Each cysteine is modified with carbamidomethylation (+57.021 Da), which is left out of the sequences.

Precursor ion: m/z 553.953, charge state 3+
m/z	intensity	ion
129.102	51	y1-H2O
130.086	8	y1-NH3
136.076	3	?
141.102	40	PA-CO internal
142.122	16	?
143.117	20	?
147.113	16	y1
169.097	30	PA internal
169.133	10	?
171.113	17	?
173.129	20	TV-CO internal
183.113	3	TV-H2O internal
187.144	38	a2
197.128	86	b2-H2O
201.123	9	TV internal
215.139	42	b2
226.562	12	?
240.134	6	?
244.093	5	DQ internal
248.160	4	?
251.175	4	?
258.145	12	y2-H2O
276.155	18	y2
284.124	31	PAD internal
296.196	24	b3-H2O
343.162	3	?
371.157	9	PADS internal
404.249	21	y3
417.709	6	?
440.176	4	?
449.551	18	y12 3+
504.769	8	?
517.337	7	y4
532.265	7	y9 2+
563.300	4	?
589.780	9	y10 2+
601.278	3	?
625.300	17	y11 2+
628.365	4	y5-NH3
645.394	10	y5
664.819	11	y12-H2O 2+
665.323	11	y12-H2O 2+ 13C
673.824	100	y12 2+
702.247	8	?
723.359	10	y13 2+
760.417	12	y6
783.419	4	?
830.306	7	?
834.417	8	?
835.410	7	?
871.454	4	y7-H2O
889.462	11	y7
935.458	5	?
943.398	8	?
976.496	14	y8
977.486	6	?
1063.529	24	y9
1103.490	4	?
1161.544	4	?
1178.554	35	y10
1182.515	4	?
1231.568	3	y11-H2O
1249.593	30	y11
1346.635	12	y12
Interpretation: ITVPADSSEDQIKEK, 0.99
PTMs: none; Calculated monoisotopic mass: 1658.8363 Da; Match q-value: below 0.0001; From protein: Leucine--tRNA ligase (leuS, H9U9L7); Protein positions: 774-788; Residues whose order the peaks leave open: I1-T2

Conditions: The sample was sourced from Fervidobacterium pennivorans DSM 9078. Experimental condition: strain: DSM 9078; genome: CP003260. Proteins were proteolysed with trypsin. Instrument = Orbitrap Exploris 480.